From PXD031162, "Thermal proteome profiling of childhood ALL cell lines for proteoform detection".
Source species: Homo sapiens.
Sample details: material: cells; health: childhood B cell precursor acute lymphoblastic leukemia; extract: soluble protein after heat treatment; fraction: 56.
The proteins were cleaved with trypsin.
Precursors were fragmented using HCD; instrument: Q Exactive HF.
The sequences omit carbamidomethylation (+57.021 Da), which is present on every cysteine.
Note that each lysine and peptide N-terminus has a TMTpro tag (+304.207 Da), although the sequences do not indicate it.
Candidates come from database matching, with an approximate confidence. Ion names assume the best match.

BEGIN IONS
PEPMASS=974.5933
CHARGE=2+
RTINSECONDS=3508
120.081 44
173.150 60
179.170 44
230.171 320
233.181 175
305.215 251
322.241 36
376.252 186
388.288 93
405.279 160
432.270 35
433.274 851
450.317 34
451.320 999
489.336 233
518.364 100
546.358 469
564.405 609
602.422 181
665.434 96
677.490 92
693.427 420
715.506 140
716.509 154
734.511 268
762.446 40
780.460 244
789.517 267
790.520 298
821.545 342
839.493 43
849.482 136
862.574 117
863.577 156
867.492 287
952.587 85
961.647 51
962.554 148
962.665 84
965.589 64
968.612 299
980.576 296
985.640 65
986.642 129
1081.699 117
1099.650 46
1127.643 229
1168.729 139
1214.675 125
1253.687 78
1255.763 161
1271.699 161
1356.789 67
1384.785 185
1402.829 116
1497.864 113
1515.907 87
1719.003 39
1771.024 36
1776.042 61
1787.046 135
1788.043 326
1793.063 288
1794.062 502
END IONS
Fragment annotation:
451.320 → y1
433.274 → b1
564.405 → y2
546.358 → b2
693.427 → b3
821.545 → y5
968.612 → y6
980.576 → b6
867.492 → b5
734.511 → y4
305.215 → tag ion
780.460 → b4
1127.643 → b7
1384.785 → b10
1271.699 → b9
1255.763 → y9
405.279 → a1
1168.729 → y8
849.482 → b5-H2O
1214.675 → b8
1081.699 → y7
1402.829 → y10
1497.864 → b11
518.364 → a2
665.434 → a3
677.490 → y3
1515.907 → y11
952.587 → a6
1253.687 → b9-H2O
1356.789 → a10
965.589 → precursor-H2O++
1099.650 → a7
120.081 → imm. F
839.493 → a5
762.446 → b4-H2O
Sequences that fit:
  QLFSSLFSGILK, 0.99
Calculated mass: 1947.1690 Da
Bond coverage: 11 of 11
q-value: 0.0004
From protein: DNA-dependent protein kinase catalytic subunit (PRKDC, P78527)
Species: Homo sapiens
Order not shown by the fragments: none